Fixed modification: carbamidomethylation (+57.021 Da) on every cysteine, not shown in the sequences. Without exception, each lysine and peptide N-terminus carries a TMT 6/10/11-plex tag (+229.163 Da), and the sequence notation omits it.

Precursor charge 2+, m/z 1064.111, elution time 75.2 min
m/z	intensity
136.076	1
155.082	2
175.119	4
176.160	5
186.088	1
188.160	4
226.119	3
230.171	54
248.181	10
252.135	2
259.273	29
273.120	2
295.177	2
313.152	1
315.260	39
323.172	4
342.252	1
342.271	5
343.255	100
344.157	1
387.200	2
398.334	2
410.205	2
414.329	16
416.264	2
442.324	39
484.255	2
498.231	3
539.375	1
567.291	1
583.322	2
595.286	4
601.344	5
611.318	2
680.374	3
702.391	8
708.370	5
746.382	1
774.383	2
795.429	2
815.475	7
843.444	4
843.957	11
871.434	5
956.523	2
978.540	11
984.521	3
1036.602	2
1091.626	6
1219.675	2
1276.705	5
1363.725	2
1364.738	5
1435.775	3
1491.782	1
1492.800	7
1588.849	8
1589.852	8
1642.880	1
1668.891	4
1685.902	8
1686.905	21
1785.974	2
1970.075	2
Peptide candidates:
1. LVPPGASGQLYITGQGLAR - 0.50
2. IVPPGASGQLYITGQGLAR - 0.50
The sequence fits with Ile and with Leu.
Fragment matches, taking the likeliest candidate: 175.119 = y_1; 416.264 = y_4; 601.344 = y_6; 702.391 = y_7; 815.475 = y_8; 978.540 = y_9; 1091.626 = y_10; 1219.675 = y_11; 1276.705 = y_12; 1363.725 = y_13; 1588.849 = y_16; 1685.902 = y_17; 343.255 = b_1; 442.324 = b_2; 539.375 = b_3; 1036.602 = b_9; 315.260 = a_1; 414.329 = a_2; 155.082 = int. PG; 186.088 = int. GQ; 226.119 = int. PGA; 252.135 = int. PPG; 273.120 = int. SGQ; 313.152 = int. PGAS; 323.172 = int. PPGA; 344.157 = int. ASGQ; 410.205 = int. PPGAS; 498.231 = int. PGASGQ; 136.076 = imm. Y; 230.171 = intact tag; 1589.852 = y_16 isotope

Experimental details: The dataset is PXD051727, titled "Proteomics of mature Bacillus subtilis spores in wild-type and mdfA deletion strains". The sample was obtained from Bacillus subtilis PY79. Sample conditions: strain: PY79; material: mature spores; extract: high pH reversed-phase peptide fraction; fraction: 7. Proteolysis was carried out with trypsin. MS/MS acquired on Orbitrap Fusion.